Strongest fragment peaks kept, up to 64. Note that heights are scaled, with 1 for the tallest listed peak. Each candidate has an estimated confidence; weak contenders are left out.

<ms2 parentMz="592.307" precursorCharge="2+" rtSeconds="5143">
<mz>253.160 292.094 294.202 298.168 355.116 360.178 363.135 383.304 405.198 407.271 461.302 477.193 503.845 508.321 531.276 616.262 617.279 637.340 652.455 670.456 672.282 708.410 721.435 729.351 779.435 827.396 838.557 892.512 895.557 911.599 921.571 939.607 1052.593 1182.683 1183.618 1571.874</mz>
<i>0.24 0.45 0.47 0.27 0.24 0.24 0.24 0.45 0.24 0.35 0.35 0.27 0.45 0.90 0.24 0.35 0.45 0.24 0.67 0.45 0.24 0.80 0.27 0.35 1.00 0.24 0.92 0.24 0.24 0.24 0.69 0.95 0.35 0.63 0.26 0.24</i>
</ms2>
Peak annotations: b3 = 292.094, y3 = 407.271, y4 = 508.321, y6 = 708.410, y7 = 779.435, y8 = 892.512, p = 1183.618
Interpretation: SGM[Oxidation]LAAETIFK
Est. probability: 90%
Formula: C52H86N12O17S
Theoretical neutral mass: 1182.5955 Da
Bond coverage: 5 of 10
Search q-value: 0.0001
Measured neutral mass: 1182.599 Da
Stretches of unproven order: S1-M3, A6-E7, I9-K11

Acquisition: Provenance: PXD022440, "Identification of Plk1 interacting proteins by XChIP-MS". Sample organism: Xenopus laevis. For digestion, trypsin was used. Source instrument: TripleTOF 4600.